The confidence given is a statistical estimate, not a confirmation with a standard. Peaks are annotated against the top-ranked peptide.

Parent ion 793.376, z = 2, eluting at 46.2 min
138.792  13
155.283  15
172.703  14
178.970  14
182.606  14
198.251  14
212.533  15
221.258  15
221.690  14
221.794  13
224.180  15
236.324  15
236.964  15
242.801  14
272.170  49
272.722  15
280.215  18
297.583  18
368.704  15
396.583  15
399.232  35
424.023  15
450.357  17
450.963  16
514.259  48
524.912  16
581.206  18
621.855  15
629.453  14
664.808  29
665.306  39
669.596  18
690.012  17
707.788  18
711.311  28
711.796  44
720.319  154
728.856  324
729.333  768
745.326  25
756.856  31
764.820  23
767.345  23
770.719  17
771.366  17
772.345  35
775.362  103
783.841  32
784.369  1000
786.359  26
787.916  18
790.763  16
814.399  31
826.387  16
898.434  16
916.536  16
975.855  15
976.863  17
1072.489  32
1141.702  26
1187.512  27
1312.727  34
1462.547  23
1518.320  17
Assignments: no assignments
Putative peptide: unidentified
Neutral mass: 1584.737 Da

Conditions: The material is from Schizosaccharomyces pombe. The study asks which proteins associate with the essential fission yeast G-patch protein Cwf28, to place it within the spliceosome. Native Cwf28-containing complexes were isolated by tandem affinity purification from a TAP-tagged strain and identified by LC-MS/MS. Two biological replicates were each measured in technical duplicate, with no control pulldown. Experimental condition: strain: h- cwf28-TAP::KanMX4; genotype: Cwf28 C-terminally TAP-tagged; material: tandem affinity purification eluate from cells; treatment: bait: Cwf28-TAP; medium: YE + 5S, 32 °C; extract: tandem affinity purification, tryptic digest. Proteins were proteolysed with trypsin. MS instrument: LTQ Orbitrap Elite | fragmentation: HCD.